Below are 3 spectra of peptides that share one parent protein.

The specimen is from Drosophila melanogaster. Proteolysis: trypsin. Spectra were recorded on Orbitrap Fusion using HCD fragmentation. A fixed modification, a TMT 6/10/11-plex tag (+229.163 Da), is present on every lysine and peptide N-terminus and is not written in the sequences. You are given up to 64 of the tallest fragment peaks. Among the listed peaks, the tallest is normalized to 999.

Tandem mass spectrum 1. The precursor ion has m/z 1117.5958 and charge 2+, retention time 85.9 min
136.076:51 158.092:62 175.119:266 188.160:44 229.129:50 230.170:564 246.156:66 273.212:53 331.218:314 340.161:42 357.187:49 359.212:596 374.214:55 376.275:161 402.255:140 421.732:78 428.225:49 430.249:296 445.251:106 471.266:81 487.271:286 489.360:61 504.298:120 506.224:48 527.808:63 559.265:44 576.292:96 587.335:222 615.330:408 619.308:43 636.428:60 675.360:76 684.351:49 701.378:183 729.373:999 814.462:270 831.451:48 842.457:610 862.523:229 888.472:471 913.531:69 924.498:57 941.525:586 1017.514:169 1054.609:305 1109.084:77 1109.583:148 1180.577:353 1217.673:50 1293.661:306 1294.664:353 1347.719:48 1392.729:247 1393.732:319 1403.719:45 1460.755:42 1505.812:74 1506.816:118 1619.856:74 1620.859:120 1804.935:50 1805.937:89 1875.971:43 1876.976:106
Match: EAGQNIVIYEGGVVMAQAR
P(correct): 0.99
Fragment annotation:
y1: 175.119
y2: 246.156
y3: 374.214
y4: 445.251
y5: 576.292
y6: 675.360
y8: 831.451
y9: 888.472
y10: 1017.514
y11: 1180.577
y12: 1293.661
y13: 1392.729
y14: 1505.812
y15: 1619.856
y17: 1804.935
y18: 1875.971
b1: 359.212
b2: 430.249
b3: 487.271
b4: 615.330
b5: 729.373
b6: 842.457
b7: 941.525
b8: 1054.609
b9: 1217.673
b12: 1460.755
y1-NH3: 158.092
y2-NH3: 229.129
y3-NH3: 357.187
y4-NH3: 428.225
y5-NH3: 559.265
b7-NH3: 924.498
a1: 331.218
a2: 402.255
a4: 587.335
a5: 701.378
a6: 814.462
a7: 913.531
parent-NH3²⁺: 1109.084
Imm-Y: 136.076
intact tag: 230.170
parent-NH3²⁺ 13C: 1109.583
y12 13C: 1294.664
y13 13C: 1393.732
y14 13C: 1506.816
y15 13C: 1620.859
y17 13C: 1805.937

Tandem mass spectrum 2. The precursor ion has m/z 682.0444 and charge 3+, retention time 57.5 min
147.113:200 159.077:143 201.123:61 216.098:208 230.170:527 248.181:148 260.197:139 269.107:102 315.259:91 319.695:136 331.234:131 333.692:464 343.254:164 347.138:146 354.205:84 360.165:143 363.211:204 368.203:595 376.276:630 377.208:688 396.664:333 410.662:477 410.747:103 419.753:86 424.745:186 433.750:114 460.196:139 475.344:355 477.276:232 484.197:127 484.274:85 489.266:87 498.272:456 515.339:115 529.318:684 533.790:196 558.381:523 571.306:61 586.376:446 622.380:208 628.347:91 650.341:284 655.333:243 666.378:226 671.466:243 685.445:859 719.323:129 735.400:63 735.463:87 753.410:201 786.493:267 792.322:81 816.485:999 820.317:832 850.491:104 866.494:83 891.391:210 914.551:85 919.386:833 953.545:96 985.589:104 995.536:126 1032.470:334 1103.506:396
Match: IADHSLEAQDIM(+15.99)VK
P(correct): 0.99
Fragment annotation:
y1: 376.276
y2: 475.344
y3: 622.380
y4: 735.463
y5: 850.491
b1: 343.254
b3: 529.318
b4: 666.378
b4²⁺: 333.692
b5: 753.410
b5²⁺: 377.208
b6: 866.494
b6²⁺: 433.750
b7: 995.536
b7²⁺: 498.272
b8²⁺: 533.790
b10²⁺: 655.333
y3-CH4SO: 558.381
y4-CH4SO: 671.466
y5-CH4SO: 786.493
y6-CH4SO: 914.551
y7-CH4SO: 985.589
b5-H2O: 735.400
b5-H2O²⁺: 368.203
b6-H2O²⁺: 424.745
b7-H2O²⁺: 489.266
a1: 315.259
intact tag: 230.170

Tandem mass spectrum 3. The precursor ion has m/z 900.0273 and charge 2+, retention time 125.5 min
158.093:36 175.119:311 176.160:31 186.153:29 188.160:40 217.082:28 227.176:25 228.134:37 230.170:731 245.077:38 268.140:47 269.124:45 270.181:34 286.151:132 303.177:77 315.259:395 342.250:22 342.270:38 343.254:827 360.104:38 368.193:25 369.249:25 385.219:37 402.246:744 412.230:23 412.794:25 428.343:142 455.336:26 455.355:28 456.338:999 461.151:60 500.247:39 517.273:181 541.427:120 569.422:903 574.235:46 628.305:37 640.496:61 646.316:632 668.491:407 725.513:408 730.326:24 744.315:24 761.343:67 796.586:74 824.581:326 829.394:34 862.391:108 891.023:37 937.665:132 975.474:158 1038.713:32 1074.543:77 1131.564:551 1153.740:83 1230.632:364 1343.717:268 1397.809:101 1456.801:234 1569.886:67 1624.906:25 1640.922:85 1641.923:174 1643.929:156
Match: LLLVGVLTDEDVQR
P(correct): 0.99
Fragment annotation:
y1: 175.119
y2: 303.177
y3: 402.246
y4: 517.273
y5: 646.316
y6: 761.343
y7: 862.391
y8: 975.474
y9: 1074.543
y10: 1131.564
y11: 1230.632
y12: 1343.717
y13: 1456.801
b1: 343.254
b2: 456.338
b3: 569.422
b4: 668.491
b5: 725.513
b6: 824.581
b7: 937.665
b8: 1038.713
b9: 1153.740
b11: 1397.809
y1-NH3: 158.093
y2-NH3: 286.151
y3-NH3: 385.219
y4-NH3: 500.247
y5-H2O: 628.305
y6-NH3: 744.315
a1: 315.259
a2: 428.343
a3: 541.427
a4: 640.496
a6: 796.586
parent-H2O²⁺: 891.023
internal-TD: 217.082
internal-LL: 227.176
internal-VQ: 228.134
internal-DE: 245.077
internal-LVG: 270.181
internal-DED: 360.104
internal-LVGV: 369.249
internal-TDED: 461.151
intact tag: 230.170

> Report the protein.
Ryanodine receptor (RyR, Q24498).